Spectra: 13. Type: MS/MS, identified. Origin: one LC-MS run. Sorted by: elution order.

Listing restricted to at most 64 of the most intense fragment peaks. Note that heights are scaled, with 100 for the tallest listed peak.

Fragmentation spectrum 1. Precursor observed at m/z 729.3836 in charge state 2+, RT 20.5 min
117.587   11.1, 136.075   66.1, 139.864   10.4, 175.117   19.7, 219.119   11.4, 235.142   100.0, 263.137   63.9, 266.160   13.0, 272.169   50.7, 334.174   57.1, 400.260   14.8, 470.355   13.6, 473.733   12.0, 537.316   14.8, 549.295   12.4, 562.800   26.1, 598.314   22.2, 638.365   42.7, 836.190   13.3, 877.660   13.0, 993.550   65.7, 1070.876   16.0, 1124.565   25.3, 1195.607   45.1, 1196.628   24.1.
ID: YVAMGGQITHKPR, probability 0.99
Calculated monoisotopic mass: 1456.7609 Da; From protein: Putative Nitrite oxidoreductase, cytochrome c containing membrane subunit (NITMOv2_3640, A0A0K2GHE3); Stretches of unproven order: Y1-V2, G5-I8
Ions assigned:
immonium Y	136.08
y1	175.12
a2	235.14
b2	263.14
internal HK	266.16
y2	272.17
b3	334.17
y3	400.26
y4	537.32
y10 2+	562.80
y11 2+	598.31
y5	638.37
y9	993.55
y11	1195.61

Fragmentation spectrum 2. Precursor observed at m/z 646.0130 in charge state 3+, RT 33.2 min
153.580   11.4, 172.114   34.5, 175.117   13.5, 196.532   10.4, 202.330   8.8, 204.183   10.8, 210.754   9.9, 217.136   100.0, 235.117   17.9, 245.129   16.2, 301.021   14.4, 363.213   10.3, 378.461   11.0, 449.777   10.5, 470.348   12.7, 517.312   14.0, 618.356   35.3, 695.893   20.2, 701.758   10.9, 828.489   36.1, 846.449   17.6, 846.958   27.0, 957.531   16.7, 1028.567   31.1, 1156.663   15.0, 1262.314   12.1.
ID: MIATEPHKAEPITATVAR, probability 0.99
Calculated monoisotopic mass: 1935.0248 Da; From protein: Vitamin B12 import system, permease protein BtuC (btuC, A0A0K2GBC7); Stretches of unproven order: M1-I2, A3-E5, P6-H7, P11-I12, A14-A17
Ions assigned:
y1	175.12
a2	217.14
internal PH	235.12
b2	245.13
internal PHK	363.21
y5	517.31
y6	618.36
y13 2+	695.89
y8	828.49
y16 2+	846.45
y16 2+ M+1	846.96
y9	957.53
y10	1028.57
y11	1156.66

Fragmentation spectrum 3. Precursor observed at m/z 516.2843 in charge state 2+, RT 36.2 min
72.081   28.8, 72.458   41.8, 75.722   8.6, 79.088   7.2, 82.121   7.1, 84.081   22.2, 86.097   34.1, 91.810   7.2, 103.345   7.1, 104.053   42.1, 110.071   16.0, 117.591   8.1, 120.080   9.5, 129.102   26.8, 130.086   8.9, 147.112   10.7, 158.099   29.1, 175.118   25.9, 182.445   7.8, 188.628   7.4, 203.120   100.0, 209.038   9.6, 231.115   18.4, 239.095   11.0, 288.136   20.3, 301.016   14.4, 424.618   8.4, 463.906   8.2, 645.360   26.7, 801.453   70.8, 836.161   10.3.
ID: MVGVNTAIAR, probability 0.90
Calculated monoisotopic mass: 1030.5593 Da; From protein: Trypsin-like serine protease (NITMOv2_3766, A0A0K2GHP7); Stretches of unproven order: M1-V2, N5-A9
Ions assigned:
immonium V	72.08
immonium L/I	86.10
immonium M	104.05
y1	175.12
a2	203.12
b2	231.12
b3	288.14
y6	645.36
y8	801.45

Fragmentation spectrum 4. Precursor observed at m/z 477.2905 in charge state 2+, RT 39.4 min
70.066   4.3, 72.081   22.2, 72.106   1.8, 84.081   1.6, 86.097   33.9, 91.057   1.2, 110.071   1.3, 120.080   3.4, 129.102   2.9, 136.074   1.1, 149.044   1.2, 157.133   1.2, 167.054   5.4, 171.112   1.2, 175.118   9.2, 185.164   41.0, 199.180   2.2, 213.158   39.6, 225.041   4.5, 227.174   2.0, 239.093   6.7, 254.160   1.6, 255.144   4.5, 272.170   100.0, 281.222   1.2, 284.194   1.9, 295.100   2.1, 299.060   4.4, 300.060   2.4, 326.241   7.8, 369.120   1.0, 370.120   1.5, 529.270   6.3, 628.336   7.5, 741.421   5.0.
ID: VLLVAADPR, probability 0.99
Calculated monoisotopic mass: 952.5706 Da; From protein: Signal recognition particle protein (ffh, A0A0K2GG99); Stretches of unproven order: V1-L2, A5-D7
Ions assigned:
immonium P	70.07
immonium V	72.08
immonium L/I	86.10
internal VA	171.11
y1	175.12
a2	185.16
internal LL-CO	199.18
b2	213.16
internal LL	227.17
y2-H2O	254.16
y2-NH3	255.14
y2	272.17
internal LVA	284.19
b3	326.24
y5	529.27
y6	628.34
y7	741.42

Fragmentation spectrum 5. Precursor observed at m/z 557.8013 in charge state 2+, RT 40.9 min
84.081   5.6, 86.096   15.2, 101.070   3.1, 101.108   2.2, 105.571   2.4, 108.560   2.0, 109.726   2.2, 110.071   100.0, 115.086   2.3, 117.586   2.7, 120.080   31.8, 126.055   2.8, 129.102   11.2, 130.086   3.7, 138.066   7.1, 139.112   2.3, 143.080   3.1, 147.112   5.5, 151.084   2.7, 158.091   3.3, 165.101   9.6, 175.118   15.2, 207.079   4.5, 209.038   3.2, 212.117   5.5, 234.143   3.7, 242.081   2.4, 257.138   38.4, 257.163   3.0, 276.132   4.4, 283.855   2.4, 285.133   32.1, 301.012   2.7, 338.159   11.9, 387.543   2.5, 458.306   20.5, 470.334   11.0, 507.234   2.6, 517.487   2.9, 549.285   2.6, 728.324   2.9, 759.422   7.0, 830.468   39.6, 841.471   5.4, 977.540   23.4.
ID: HFASVDALVR, probability 0.99
Calculated monoisotopic mass: 1113.5931 Da; From protein: Putative transmembrane signal transduction receptor and sigma-54 dependent response regulator (NITMOv2_0792, A0A0K2G9E2); Stretches of unproven order: A3-D6, A7-V9
Ions assigned:
immonium L/I	86.10
immonium H	110.07
immonium F	120.08
y1-NH3	158.09
y1	175.12
a2	257.14
y2-NH3	257.16
b2	285.13
b3-H2O	338.16
y4	458.31
prec-NH3 2+	549.29
y8	830.47
y9	977.54

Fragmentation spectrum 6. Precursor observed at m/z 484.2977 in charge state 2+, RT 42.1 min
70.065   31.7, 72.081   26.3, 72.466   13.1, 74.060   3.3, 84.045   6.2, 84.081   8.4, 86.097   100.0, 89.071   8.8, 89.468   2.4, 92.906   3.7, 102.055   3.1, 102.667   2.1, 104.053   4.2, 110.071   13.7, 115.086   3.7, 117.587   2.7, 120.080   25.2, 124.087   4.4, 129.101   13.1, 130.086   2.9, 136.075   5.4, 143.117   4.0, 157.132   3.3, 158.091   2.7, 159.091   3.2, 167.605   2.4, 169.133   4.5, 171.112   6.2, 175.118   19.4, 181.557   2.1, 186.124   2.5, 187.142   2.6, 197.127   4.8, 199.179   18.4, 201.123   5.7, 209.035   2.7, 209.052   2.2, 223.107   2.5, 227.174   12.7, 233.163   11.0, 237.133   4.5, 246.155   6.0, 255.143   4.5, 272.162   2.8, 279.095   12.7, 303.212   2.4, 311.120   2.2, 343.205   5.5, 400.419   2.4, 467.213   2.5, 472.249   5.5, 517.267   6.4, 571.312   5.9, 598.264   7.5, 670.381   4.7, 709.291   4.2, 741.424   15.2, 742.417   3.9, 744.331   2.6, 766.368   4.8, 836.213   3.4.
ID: LLAVVEAPR, probability 0.99
Calculated monoisotopic mass: 966.5862 Da; From protein: Probable inorganic carbon transporter subunit DabA (dabA, A0A0K2GEN9); Stretches of unproven order: A7-P8
Ions assigned:
immonium P	70.07
immonium V	72.08
immonium E-H2O	84.05
immonium L/I	86.10
immonium E	102.06
internal AV-CO	143.12
y1-NH3	158.09
internal AV	171.11
y1	175.12
a2	199.18
b2	227.17
y2-NH3	255.14
y3	343.21
y4	472.25
y5	571.31
y6	670.38
y7	741.42

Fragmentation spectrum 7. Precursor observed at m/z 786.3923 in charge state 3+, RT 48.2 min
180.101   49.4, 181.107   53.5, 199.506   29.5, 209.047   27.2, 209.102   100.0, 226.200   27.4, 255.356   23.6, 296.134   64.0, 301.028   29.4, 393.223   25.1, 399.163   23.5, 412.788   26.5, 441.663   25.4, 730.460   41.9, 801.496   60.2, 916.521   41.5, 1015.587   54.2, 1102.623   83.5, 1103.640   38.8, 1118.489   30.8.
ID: HASHAVGAGSADGHSVDAPVLVRF, probability 0.90
Calculated monoisotopic mass: 2356.1672 Da; From protein: ABC transporter, ATP-binding protein NrtD (NITMOv2_1273, A0A0K2G9Q5); Stretches of unproven order: H1-A2, H4-G13, P19-F24
Ions assigned:
a2	181.11
b2	209.10
b3	296.13
y6	730.46
y7	801.50
y8	916.52
y9	1015.59
y10	1102.62
b13	1118.49

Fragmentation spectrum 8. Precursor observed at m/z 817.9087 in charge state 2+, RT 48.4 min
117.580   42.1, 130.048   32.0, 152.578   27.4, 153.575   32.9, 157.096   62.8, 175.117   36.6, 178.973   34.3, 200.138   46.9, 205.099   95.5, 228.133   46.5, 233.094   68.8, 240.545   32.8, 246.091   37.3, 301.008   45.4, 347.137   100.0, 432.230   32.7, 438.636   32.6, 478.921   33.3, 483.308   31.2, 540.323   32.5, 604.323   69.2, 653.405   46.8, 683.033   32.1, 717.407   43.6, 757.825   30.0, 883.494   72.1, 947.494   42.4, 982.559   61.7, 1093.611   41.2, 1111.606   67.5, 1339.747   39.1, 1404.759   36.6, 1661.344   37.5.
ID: TMNLEVTELGPM[Oxidation]KR, probability 0.90
Calculated monoisotopic mass: 1633.8168 Da; From protein: Trigger factor (tig, A0A0K2G6S9); Stretches of unproven order: T1-M2, L4-V6, T7-E8, G10-K13
Ions assigned:
y1	175.12
a2	205.10
b2	233.09
b3	347.14
y5-CH4SO	540.32
y5	604.32
y6-CH4SO	653.41
y6	717.41
y8-CH4SO	883.49
y8	947.49
y9-CH4SO	982.56
y10-CH4SO	1111.61

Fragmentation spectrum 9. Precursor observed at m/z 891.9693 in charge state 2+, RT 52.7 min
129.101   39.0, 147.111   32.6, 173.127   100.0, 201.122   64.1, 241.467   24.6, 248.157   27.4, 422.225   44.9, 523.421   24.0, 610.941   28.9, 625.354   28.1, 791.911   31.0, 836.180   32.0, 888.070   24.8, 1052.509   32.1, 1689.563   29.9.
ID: TVFGEQAYRIPVSSTK, probability 0.90
Calculated monoisotopic mass: 1781.9312 Da; From protein: 3-oxoacyl-[acyl-carrier-protein] synthase 2 (fabF, A0A0K2G906); Stretches of unproven order: T1-V2, F3-E5, Q6-R9, I10-V12
Ions assigned:
y1-H2O	129.10
y1	147.11
a2	173.13
b2	201.12
y2	248.16
y4	422.23
y11 2+	625.35
y14 2+	791.91
b9	1052.51

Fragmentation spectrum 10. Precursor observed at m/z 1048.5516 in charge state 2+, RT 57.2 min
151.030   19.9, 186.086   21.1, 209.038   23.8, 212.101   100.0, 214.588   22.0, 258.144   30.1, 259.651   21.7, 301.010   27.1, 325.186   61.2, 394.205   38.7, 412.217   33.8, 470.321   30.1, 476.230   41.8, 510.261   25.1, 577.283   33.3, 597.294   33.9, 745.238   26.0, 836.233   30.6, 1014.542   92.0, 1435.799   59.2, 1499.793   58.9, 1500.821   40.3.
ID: ANPNLSPLM[Oxidation]KPLNLTAEEK, probability 0.90
Calculated monoisotopic mass: 2095.0983 Da; From protein: Methylamine utilization protein MauG (ccA1, A0A0K2G8U7); Stretches of unproven order: A1-N2, P3-L5, P7-K10, P11-L14, A16-K19
Ions assigned:
b2	186.09
y2-H2O	258.14
internal PNL	325.19
internal PNLS	412.22
y4	476.23
b5	510.26
y5	577.28
b6	597.29
y9	1014.54
y13-CH4SO	1435.80
y13	1499.79

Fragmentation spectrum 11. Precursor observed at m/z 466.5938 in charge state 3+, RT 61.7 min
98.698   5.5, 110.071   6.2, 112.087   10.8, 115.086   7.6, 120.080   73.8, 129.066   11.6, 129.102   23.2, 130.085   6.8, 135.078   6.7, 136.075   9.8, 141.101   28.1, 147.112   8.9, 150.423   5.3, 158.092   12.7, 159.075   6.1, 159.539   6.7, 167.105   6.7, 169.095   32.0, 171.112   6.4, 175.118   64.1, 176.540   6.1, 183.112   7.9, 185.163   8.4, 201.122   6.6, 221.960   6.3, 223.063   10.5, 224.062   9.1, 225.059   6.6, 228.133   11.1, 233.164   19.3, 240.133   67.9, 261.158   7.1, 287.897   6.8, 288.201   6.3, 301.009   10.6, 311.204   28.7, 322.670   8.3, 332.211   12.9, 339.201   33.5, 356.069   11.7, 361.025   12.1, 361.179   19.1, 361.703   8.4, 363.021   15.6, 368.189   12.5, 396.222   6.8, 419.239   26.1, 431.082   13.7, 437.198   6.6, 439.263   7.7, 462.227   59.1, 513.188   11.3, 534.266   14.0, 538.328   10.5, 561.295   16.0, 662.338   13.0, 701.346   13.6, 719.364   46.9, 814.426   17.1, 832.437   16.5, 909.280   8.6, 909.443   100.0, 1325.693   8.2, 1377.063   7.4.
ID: AGVPAAVIGTVTGER, probability 0.99
Calculated monoisotopic mass: 1396.7674 Da; From protein: Phosphoribosylformylglycinamidine synthase subunit PurL (purL, A0A0K2G9U4); Stretches of unproven order: A1-G2, P4-A5, A6-I8, G13-E14
Ions assigned:
immonium R-NH3	112.09
b2	129.07
y1-NH3	158.09
y1	175.12
b3	228.13
internal PAA	240.13
y6-H2O 2+	322.67
internal VPAA	339.20
y3	361.18
b5	396.22
y4	462.23
y5	561.30
y6	662.34
y7-H2O	701.35
y7	719.36

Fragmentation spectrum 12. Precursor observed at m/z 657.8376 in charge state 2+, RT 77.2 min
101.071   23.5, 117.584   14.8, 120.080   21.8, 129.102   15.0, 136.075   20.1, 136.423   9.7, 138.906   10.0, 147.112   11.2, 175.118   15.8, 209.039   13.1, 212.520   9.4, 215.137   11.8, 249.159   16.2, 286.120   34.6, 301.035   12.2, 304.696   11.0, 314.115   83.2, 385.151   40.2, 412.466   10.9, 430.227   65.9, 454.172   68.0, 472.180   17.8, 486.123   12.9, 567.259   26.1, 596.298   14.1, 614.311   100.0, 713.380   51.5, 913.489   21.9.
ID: C[Carbamidomethyl]GLASIVPSPGEK, probability 0.90
Calculated monoisotopic mass: 1313.6649 Da; From protein: Gamma-glutamylcyclotransferase (NITMOv2_1740, A0A0K2GB37); Stretches of unproven order: C1-A4, S5-I6, P8-S9, P10-E12
Ions assigned:
y1-H2O	129.10
y1	147.11
y4	430.23
y6-H2O	596.30
y6	614.31
y7	713.38
y9	913.49

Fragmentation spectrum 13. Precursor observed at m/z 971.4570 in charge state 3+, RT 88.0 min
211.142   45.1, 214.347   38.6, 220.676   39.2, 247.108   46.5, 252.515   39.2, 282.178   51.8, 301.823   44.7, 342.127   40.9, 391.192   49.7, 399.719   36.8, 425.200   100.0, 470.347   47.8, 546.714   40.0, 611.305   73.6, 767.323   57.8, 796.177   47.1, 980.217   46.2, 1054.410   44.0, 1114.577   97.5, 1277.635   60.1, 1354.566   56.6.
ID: VM[Oxidation]ESAVEHNPDEPLAYYNLISVYDK, probability 0.90
Calculated monoisotopic mass: 2911.3586 Da; From protein: Uncharacterized protein (NITMOv2_3620, A0A0K2GHC3); Stretches of unproven order: V1-M2, E3-E12, P13-A15, Y17-I20, S21-V22, Y23-K25
Ions assigned:
b2	247.11
internal PLA	282.18
internal PDE	342.13
y3	425.20
y5	611.31
y9	1114.58
y10	1277.64
b12	1354.57

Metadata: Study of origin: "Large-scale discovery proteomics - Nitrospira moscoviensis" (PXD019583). The analysed material came from Nitrospira moscoviensis. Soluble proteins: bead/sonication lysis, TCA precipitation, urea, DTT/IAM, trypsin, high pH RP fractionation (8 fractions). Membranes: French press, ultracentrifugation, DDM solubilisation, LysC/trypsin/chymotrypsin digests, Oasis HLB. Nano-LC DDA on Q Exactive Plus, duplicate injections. The proteins were cleaved with trypsin.